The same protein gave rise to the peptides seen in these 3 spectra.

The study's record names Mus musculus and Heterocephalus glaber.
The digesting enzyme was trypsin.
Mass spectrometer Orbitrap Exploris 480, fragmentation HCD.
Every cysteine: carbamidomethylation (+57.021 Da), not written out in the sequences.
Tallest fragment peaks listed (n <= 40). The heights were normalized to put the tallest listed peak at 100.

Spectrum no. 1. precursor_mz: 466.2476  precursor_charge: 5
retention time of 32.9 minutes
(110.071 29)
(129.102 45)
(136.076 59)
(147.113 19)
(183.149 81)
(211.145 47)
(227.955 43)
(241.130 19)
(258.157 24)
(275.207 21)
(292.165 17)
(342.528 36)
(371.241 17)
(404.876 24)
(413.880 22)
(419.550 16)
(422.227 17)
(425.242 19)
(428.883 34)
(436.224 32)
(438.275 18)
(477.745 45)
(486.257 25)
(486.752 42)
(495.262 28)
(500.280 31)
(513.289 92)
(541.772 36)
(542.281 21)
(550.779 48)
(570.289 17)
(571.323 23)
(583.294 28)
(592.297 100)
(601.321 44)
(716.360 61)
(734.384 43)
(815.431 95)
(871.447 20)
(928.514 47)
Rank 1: TRLEAYHTQTTPLVDYYKK - 0.99
Peaks accounted for: 147.11 is y1, 275.21 is y2, 438.28 is y3, 716.36 is y5, 815.43 is y6, 928.51 is y7, 513.29 is y8²⁺, 342.53 is y8³⁺, 486.26 is y12³⁺, 258.16 is b2, 371.24 is b3, 500.28 is b4, 571.32 is b5, 734.38 is b6, 871.45 is b7, 436.22 is b7²⁺, 486.75 is b8²⁺, 550.78 is b9²⁺, 129.10 is y1-H2O, 241.13 is b2-NH3, 477.75 is b8-H2O²⁺, 541.77 is b9-H2O²⁺, 592.30 is b10-H2O²⁺, 183.15 is internal PL-CO, 211.15 is internal PL, 292.17 is internal YK, 425.24 is internal PLVD, 110.07 is imm H, 136.08 is imm Y

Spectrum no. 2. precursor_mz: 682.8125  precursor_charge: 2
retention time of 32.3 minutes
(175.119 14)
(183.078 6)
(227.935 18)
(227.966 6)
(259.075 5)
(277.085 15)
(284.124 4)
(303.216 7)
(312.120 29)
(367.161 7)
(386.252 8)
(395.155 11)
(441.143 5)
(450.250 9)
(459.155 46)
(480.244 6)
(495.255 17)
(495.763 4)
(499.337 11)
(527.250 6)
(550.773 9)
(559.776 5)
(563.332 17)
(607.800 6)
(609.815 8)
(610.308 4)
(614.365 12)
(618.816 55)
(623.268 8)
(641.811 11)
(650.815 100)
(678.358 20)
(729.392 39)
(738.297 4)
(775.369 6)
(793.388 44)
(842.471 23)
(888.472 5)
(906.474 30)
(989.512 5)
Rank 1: (-17.03)-QAEM(+15.99)LDDLM(+15.99)KR - 0.99
Peaks accounted for: 175.12 is y1, 303.22 is y2, 450.25 is y3, 563.33 is y4, 678.36 is y5, 793.39 is y6, 906.47 is y7, 527.25 is y8²⁺, 183.08 is b2, 312.12 is b3, 459.16 is b4, 386.25 is y3-CH4SO, 499.34 is y4-CH4SO, 614.37 is y5-CH4SO, 729.39 is y6-CH4SO, 775.37 is y6-H2O, 842.47 is y7-CH4SO, 888.47 is y7-H2O, 989.51 is y8-CH4SO, 495.26 is y8-CH4SO²⁺, 395.16 is b4-CH4SO, 441.14 is b4-H2O, 623.27 is b6-CH4SO, 738.30 is b7-CH4SO, 284.12 is a3, 650.82 is precursor-CH4SO²⁺

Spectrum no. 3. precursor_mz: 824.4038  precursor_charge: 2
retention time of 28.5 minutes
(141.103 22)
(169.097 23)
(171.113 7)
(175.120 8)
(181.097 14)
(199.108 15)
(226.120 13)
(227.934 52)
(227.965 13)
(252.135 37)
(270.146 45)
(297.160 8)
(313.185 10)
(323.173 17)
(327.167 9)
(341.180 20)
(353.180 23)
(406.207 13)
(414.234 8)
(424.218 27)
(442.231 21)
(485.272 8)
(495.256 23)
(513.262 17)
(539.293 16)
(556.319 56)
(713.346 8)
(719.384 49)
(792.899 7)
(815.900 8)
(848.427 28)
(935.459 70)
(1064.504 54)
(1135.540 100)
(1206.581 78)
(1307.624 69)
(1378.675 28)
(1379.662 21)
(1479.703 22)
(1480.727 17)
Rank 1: APTATAAESEYPNGIR - 0.99
Peaks accounted for: 175.12 is y1, 556.32 is y5, 719.38 is y6, 848.43 is y7, 935.46 is y8, 1064.50 is y9, 1135.54 is y10, 1206.58 is y11, 1307.62 is y12, 1378.68 is y13, 1479.70 is y14, 169.10 is b2, 270.15 is b3, 341.18 is b4, 442.23 is b5, 513.26 is b6, 713.35 is b8, 539.29 is y5-NH3, 252.14 is b3-H2O, 323.17 is b4-H2O, 424.22 is b5-H2O, 495.26 is b6-H2O, 141.10 is a2, 313.19 is a4, 414.23 is a5, 485.27 is a6, 815.90 is precursor-NH3²⁺, 171.11 is internal GI, 181.10 is internal PT-H2O, 199.11 is internal PT

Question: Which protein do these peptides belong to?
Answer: Adenylate kinase 2, mitochondrial (AK2, G5B5K5, Heterocephalus glaber).

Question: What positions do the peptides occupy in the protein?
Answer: APTATAAESEYPNGIR (2-17), QAEMLDDLMKR (107-117), TRLEAYHTQTTPLVDYYKK (185-203).

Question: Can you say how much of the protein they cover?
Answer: 46 out of 239 residues (19%).